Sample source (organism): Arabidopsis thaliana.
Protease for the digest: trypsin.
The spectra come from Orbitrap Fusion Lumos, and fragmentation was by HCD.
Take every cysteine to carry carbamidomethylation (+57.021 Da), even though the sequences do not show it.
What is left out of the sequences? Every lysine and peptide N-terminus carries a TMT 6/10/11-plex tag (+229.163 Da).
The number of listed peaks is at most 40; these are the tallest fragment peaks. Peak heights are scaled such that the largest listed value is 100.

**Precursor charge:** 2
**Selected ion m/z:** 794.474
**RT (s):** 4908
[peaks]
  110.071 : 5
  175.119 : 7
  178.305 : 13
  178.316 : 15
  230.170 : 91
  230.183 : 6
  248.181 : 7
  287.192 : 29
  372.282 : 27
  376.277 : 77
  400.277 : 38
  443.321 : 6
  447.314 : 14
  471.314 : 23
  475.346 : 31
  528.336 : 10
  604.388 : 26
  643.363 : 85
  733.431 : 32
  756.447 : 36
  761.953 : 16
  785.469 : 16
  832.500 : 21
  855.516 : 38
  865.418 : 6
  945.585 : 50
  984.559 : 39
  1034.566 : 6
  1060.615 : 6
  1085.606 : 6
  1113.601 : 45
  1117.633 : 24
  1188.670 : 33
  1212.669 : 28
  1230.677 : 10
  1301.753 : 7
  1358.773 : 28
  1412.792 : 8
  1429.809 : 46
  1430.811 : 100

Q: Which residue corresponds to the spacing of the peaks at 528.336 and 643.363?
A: The distance between the peaks is 115.027, which fits the residue mass of aspartate (D), 115.027.

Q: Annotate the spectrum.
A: y1 at 376.28 | y2 at 475.35 | y3 at 604.39 | y4 at 733.43 | y5 at 832.50 | y6 at 945.59 | y7 at 1060.62 | y8 at 1117.63 | y9 at 1188.67 | y10 at 1301.75 | b1 at 287.19 | b2 at 400.28 | b3 at 471.31 | b4 at 528.34 | b5 at 643.36 | b6 at 756.45 | b7 at 855.52 | b8 at 984.56 | b9 at 1113.60 | b10 at 1212.67 | a2 at 372.28 | a3 at 443.32 | a9 at 1085.61 | parent-H2O++ at 785.47 | cleaved tag at 230.17

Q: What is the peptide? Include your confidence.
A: GIAGDLVEEVK
Confidence: secure
Alternative assignments: n/a

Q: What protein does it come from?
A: Phenylalanine--tRNA ligase, chloroplastic/mitochondrial (At3g58140, Q94K73), residues 366 to 376 (other genes whose proteins hold it: 1).

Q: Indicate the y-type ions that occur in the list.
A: y1, y2, y3, y4, y5, y6, y7, y8, y9 and y10.

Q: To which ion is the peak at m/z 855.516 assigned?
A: The peak at m/z 855.516 is b7: the first 7 residues (GIAGDLV), charge 1+.

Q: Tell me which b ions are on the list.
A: b1, b2, b3, b4, b5, b6, b7, b8, b9 and b10.